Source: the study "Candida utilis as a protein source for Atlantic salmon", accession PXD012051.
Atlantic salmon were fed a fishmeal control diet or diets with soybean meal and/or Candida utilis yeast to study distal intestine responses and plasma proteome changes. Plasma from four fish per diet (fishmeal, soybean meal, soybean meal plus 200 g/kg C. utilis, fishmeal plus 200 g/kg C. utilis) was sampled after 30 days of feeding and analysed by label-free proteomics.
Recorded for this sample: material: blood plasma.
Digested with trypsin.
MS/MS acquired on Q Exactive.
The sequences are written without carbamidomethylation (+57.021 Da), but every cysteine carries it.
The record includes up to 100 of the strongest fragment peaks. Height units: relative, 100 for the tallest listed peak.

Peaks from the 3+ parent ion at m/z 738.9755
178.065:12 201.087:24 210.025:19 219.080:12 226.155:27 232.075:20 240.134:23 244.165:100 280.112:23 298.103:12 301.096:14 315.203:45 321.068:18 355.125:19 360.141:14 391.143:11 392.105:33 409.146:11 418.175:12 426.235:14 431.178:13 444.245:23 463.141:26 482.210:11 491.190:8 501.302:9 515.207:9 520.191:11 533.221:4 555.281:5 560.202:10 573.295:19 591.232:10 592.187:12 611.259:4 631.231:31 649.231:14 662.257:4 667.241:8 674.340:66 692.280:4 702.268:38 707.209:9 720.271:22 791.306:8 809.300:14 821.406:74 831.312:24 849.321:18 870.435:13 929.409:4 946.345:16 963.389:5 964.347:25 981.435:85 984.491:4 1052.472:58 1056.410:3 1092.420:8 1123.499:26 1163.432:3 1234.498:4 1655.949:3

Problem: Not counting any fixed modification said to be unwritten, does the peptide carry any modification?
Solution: Negative.

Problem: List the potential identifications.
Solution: EKCCAAEDQAACFTEEAPK
Probability correct: 99%

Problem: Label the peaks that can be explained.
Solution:
  201.087 int. AE
  226.155 y2-H2O
  232.075 int. CA
  240.134 b2-H2O
  244.165 y2
  315.203 y3
  321.068 int. CC
  360.141 int. TEE
  392.105 int. CCA
  418.175 b3
  426.235 y4-H2O
  431.178 int. TEEA
  444.245 y4
  463.141 int. CCAA
  482.210 y8-H2O++
  555.281 y5-H2O
  560.202 b4-H2O
  573.295 y5
  631.231 b5-H2O
  649.231 b5
  674.340 y6
  692.280 a6
  702.268 b6-H2O
  720.271 b6
  821.406 y7
  831.312 b7-H2O
  849.321 b7
  946.345 b8-H2O
  964.347 b8
  981.435 y8
  1052.472 y9
  1092.420 b9
  1123.499 y10
  1163.432 b10
  1234.498 b11

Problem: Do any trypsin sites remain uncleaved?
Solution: The number of missed sites is 1: after K2.

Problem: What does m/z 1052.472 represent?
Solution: The m/z 1052.472 peak is y9, meaning the last 9 residues (ACFTEEAPK), charge 1+.

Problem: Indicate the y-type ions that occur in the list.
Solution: y2, y3, y4, y5, y6, y7, y8, y9 and y10.

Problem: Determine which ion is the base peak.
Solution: The peak at m/z 244.165 is assigned to y2, which represents the last 2 residues (PK), charge 1+.